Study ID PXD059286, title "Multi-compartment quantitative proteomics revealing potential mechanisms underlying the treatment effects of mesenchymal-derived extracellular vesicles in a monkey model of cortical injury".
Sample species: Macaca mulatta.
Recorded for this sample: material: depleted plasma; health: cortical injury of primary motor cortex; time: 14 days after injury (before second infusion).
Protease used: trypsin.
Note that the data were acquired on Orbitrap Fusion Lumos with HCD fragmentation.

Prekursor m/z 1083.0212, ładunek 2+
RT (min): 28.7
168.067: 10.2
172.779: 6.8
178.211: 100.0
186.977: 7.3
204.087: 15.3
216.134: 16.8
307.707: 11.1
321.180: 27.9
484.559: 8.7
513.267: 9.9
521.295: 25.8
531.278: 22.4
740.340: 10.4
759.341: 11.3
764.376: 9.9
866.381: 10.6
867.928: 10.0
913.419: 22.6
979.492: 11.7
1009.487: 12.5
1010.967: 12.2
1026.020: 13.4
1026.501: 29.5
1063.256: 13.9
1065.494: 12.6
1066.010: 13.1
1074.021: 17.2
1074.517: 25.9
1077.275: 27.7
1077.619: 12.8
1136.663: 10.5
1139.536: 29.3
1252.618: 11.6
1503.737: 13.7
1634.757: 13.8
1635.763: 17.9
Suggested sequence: DTSKVMNHIC(cam)SKQDSISSK 99%
Mods: carbamidomethylation on C10
Calculated mass: 2164.0253 Da
Explained intensity: 53%
Bond coverage: 9 of 18
Precursor neutral mass: 2164.028 Da
Peaks accounted for:
216.134,y2-H2O
321.180,y3
513.267,b5-H2O
521.295,y5
531.278,b5
759.341,b7-NH3
764.376,y7
866.381,b15 2+
913.419,b8
979.492,y9
1009.487,b9-NH3
1026.501,b9
1074.021,precursor-H2O 2+
1074.517,precursor-NH3 2+
1139.536,y10
1252.618,y11
1503.737,y13
1634.757,y14
1635.763,y14 iso1